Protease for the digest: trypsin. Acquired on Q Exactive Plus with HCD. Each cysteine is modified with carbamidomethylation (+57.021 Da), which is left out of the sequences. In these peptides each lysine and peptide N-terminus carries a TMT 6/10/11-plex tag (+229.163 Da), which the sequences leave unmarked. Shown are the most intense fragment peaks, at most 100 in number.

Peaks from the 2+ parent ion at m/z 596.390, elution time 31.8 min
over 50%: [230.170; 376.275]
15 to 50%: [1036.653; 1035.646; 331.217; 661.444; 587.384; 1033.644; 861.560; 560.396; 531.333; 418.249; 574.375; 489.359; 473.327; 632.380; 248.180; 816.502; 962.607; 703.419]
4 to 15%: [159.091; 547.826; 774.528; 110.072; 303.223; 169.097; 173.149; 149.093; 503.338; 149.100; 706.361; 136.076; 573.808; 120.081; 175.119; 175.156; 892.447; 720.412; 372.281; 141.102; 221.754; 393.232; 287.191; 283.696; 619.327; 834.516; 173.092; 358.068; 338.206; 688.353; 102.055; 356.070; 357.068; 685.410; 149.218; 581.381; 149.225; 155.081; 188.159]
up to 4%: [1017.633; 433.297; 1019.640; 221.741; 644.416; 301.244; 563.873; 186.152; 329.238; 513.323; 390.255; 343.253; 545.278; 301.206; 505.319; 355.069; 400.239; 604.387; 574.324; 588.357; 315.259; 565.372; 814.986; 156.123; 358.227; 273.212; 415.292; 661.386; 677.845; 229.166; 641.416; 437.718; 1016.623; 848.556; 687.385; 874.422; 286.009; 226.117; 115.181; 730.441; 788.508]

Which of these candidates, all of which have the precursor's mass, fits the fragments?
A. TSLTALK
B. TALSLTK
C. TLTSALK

A fits best.

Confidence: 99%
Peaks accounted for: 230.170 -> tag ion; 303.223 -> a1; 331.217 -> b1; 376.275 -> y1; 390.255 -> a2; 400.239 -> b2-18; 418.249 -> b2; 489.359 -> y2; 503.338 -> a3; 513.323 -> b3-18; 531.333 -> b3; 560.396 -> y3; 587.384 -> precursor-18^2+; 604.387 -> a4; 632.380 -> b4; 644.416 -> y4-17; 661.444 -> y4; 685.410 -> b5-18; 703.419 -> b5; 774.528 -> y5; 788.508 -> a6; 816.502 -> b6; 861.560 -> y6